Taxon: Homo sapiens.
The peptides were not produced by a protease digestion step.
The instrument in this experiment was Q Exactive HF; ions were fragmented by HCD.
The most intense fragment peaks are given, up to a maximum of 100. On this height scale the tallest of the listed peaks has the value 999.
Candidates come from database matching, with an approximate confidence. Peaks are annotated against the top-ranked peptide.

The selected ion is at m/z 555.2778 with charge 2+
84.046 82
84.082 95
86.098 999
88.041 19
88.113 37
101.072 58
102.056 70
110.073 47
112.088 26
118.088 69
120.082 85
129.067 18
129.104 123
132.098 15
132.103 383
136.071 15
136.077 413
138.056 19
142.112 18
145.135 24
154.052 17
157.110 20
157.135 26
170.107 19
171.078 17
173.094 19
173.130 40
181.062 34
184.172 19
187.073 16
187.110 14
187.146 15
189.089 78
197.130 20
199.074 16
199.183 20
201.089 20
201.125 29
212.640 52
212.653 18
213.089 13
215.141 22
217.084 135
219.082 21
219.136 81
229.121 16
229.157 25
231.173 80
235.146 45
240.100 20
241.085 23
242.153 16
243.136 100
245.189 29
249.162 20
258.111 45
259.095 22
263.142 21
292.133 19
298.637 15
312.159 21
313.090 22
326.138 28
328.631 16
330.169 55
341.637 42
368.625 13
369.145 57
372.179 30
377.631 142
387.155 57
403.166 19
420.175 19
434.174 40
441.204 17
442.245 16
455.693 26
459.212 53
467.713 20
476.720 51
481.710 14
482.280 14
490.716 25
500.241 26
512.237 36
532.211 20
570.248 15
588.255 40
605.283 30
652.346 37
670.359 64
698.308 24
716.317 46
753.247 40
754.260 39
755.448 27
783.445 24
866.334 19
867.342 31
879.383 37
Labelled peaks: 132.103 y1, 231.173 y2, 217.084 b2, 330.169 b3, 459.212 b4, 588.255 b5, 716.317 b6, 879.383 b7, 199.074 b2-18, 312.159 b3-18, 441.204 b4-18, 570.248 b5-18, 698.308 b6-18, 189.089 a2, 215.141 internal-EI-28, 235.146 internal-YV-28, 240.100 internal-EQ-18, 241.085 internal-EE-18, 243.136 internal-EI, 258.111 internal-EQ, 259.095 internal-EE, 263.142 internal-YV, 292.133 internal-QY, 369.145 internal-EEQ-18, 372.179 internal-EIE, 387.155 internal-EEQ, 500.241 internal-IEEQ, 84.046 immonium E-18, 86.098 immonium L/I, 101.072 immonium Q, 102.056 immonium E, 136.077 immonium Y
Shortlist:
1. SEIEEQYVL: secure, 99%
Modified residues: none
Formula: C49H76N10O19
Calculated mass: 1108.5288 Da
Explained intensity: 59%
Cleavages seen: 7 of 8
Protein: Zinc finger protein 518A (ZNF518A, Q6AHZ1)
Taxon: Homo sapiens